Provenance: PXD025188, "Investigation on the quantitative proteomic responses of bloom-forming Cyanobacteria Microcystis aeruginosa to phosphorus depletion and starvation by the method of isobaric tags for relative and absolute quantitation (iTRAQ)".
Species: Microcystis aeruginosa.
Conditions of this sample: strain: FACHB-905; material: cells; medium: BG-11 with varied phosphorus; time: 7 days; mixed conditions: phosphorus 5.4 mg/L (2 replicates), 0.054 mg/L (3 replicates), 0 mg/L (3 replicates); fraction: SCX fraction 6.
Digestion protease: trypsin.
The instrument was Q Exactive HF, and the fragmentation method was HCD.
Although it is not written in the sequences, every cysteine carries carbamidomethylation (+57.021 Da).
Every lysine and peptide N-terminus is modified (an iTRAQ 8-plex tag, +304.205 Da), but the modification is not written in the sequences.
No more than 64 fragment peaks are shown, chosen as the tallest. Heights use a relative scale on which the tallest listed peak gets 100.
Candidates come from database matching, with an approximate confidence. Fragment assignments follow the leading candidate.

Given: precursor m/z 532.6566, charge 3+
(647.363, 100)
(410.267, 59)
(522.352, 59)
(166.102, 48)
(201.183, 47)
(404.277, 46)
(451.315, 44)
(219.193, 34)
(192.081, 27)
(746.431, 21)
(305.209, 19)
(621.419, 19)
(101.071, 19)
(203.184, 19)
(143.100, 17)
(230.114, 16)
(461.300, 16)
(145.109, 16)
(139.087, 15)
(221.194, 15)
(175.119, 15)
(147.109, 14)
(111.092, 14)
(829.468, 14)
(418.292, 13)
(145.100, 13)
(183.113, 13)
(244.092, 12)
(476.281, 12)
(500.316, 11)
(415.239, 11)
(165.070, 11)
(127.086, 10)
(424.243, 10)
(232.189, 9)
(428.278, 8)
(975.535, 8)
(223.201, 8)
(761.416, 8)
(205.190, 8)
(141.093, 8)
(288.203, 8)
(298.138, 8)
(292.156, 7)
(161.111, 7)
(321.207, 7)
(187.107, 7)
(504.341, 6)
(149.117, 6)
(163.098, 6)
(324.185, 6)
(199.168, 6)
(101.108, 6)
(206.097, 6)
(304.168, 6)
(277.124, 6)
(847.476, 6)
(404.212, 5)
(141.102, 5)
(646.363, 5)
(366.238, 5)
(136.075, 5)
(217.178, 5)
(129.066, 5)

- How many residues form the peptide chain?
  10 residues in total.

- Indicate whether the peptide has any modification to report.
  No, there is none to report.

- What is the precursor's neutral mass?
  M = (m/z − 1.00728) × 3 = 1594.948 Da.

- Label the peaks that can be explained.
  {"imm. Q": 101.071, "int GAD": 244.092, "cleaved tag": 305.209, "b1+": 404.277, "y1+": 451.315, "b2+": 461.300, "a3+": 504.341, "y2+": 522.352, "y3+": 621.419, "b4+": 647.363, "b5+": 746.431, "b6-H2O+": 829.468, "b6+": 847.476, "b7+": 975.535}

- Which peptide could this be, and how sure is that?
  #1 VGADVTQVAK | confident

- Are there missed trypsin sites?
  None were missed.

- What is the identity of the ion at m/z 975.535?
  mz=975.535; ion=b7+; description=the first 7 residues (VGADVTQ), charge 1+